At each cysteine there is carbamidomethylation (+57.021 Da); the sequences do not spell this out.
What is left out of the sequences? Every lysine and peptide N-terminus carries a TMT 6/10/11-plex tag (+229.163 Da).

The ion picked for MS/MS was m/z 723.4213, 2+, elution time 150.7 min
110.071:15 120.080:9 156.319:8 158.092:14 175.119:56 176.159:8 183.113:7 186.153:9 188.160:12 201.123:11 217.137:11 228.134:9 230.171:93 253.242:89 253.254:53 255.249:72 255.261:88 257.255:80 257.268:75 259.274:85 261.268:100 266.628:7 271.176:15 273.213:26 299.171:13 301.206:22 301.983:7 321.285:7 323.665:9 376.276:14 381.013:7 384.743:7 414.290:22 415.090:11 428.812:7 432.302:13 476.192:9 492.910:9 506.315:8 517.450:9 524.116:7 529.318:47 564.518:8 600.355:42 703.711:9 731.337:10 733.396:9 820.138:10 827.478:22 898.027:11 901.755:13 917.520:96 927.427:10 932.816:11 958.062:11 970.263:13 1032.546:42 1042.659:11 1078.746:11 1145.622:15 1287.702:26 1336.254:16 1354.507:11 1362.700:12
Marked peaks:
175.12: y1
733.40: y6
917.52: y8
1032.55: y9
1145.62: y10
301.21: b1
414.29: b2
529.32: b3
600.36: b4
827.48: b6
158.09: y1-NH3
271.18: y2-NH3
273.21: a1
299.17: internal ALN
230.17: tag ion
Best candidate: ALN(+0.98)ALNLSMIR (0.99)
Monoisotopic mass: 1444.8275 Da
Explained intensity: 33%
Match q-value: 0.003
Observed mass: 1444.828 Da
Stretches of unproven order: L7-I10

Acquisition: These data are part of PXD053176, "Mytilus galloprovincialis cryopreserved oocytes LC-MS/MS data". The sample is from Mytilus galloprovincialis. Sample conditions: material: oocytes; multiplexed conditions: seawater control, DMSO 1.5 M, ethylene glycol 1.5 M, each cryoprotectant with flash freezing or monitored slow freezing; fraction: 6. Protease: trypsin. The spectra were recorded on LTQ Orbitrap Elite.